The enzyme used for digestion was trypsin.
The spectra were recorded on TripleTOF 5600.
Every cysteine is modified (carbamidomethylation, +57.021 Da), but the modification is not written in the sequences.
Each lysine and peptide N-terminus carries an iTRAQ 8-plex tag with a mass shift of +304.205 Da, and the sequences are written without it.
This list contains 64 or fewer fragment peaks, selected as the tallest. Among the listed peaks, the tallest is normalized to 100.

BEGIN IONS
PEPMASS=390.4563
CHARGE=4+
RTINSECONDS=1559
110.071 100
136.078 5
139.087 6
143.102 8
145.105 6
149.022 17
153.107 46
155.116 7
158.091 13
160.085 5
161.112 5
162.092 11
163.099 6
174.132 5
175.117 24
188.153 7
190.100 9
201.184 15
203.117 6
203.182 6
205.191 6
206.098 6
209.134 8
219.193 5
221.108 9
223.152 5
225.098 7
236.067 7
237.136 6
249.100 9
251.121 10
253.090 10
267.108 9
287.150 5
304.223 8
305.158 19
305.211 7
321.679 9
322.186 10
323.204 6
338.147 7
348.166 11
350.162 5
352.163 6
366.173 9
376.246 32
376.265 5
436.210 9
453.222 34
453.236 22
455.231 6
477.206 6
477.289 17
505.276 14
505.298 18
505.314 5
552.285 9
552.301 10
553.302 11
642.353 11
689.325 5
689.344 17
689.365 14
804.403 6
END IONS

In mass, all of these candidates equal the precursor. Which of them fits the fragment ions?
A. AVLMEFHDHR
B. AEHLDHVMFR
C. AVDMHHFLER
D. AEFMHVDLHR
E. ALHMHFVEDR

Answer: B, AEHLDHVMFR. Looking at matched b and y ions, we get 2 for A, 9 for B, 2 for C, 3 for D and 2 for E.

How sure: 99%
Fragment assignments:
  175.12 y(1)+
  322.19 y(2)+
  453.22 y(3)+
  552.30 y(4)+
  689.37 y(5)+
  376.25 b(1)+
  505.30 b(2)+
  642.35 b(3)+
  321.68 b(3)++
  158.09 y(1)-NH3+
  305.16 y(2)-NH3+
  436.21 y(3)-NH3+
  477.29 a(2)+
  225.10 internal DH-CO
  237.14 internal HV
  253.09 internal DH
  267.11 internal EH
  352.16 internal DHV
  366.17 internal HLD
  110.07 immonium H
  305.21 tag ion